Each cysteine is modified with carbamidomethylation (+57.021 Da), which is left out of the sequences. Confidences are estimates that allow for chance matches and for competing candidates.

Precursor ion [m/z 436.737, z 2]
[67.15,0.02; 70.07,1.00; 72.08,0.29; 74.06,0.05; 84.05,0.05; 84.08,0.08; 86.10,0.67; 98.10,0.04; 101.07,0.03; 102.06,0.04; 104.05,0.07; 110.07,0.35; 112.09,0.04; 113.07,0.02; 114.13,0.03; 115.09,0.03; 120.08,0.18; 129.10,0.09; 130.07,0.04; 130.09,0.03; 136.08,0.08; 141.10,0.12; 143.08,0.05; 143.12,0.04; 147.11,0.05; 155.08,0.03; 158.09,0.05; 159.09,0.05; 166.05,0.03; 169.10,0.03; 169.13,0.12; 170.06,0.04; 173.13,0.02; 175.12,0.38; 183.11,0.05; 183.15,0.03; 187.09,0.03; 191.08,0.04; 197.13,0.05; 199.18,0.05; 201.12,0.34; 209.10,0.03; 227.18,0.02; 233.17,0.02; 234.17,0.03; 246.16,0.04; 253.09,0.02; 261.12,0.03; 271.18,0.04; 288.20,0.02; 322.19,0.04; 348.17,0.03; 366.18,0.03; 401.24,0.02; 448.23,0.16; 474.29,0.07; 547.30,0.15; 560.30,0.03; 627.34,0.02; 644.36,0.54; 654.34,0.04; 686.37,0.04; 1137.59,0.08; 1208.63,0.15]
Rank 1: DLPVCLR (near certain)
Modified residues: only the fixed ones | Theoretical neutral mass: 871.4586 Da | Intensity explained: 60% | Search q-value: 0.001 | Organism: Streptomyces rimosus | Neutral mass: 871.459 Da | Residues whose order the peaks leave open: D1-L2
Assigned peaks: 175.12: y1 | 288.20: y2 | 448.23: y3 | 547.30: y4 | 644.36: y5 | 158.09: y1-NH3 | 271.18: y2-NH3 | 201.12: a2 | 169.13: internal PV-CO | 197.13: internal PV | 70.07: P immonium | 72.08: V immonium | 86.10: L/I immonium | 112.09: R-NH3 immonium

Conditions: The analysed material came from Streptomyces rimosus subsp. rimosus. Sample details: material: cells. The digest was prepared with trypsin. The instrument was Q Exactive HF. The software merged each recognised isotope cluster into one peak at charge 1.